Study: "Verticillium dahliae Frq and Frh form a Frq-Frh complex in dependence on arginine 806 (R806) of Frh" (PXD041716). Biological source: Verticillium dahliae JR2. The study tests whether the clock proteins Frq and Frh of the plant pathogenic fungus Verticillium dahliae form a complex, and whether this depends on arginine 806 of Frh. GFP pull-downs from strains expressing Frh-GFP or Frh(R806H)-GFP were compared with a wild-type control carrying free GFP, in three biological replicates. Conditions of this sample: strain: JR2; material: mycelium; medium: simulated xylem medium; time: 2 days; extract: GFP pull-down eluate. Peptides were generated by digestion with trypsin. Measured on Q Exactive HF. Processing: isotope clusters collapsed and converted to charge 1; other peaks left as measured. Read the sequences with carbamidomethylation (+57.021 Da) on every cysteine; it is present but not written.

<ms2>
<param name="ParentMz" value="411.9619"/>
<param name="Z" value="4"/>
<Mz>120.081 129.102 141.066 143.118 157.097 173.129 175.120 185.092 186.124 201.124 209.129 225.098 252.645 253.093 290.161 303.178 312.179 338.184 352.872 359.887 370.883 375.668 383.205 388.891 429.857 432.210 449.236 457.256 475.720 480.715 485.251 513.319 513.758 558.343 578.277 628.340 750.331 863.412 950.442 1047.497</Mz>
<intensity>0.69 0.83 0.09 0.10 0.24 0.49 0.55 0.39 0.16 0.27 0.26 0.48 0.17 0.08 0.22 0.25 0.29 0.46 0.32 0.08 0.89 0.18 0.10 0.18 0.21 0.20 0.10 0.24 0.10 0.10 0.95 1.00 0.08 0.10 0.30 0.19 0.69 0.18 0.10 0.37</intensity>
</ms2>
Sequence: HSIFIPSIGDEHHR
Conf.: near certain, 99%
PTMs: none; Molecular formula: C73H109N23O21; Error: +1.0 ppm; Species: Verticillium dahliae; Neutral mass: 1643.818 Da; Order taken from the database: H1-S2, G9-D10
Assigned peaks: y1+ (175.120), y2+ (312.179), y3+ (449.236), y4+ (578.277), y6+ (750.331), y6++ (375.668), y7+ (863.412), y7++ (432.210), y8+ (950.442), y8++ (475.720), y9+ (1047.497), b2+ (225.098), b3+ (338.184), b4+ (485.251), a4+ (457.256), int. PS-CO (157.097), int. SI-CO (173.129), int. PS (185.092), int. SI (201.124), imm F (120.081)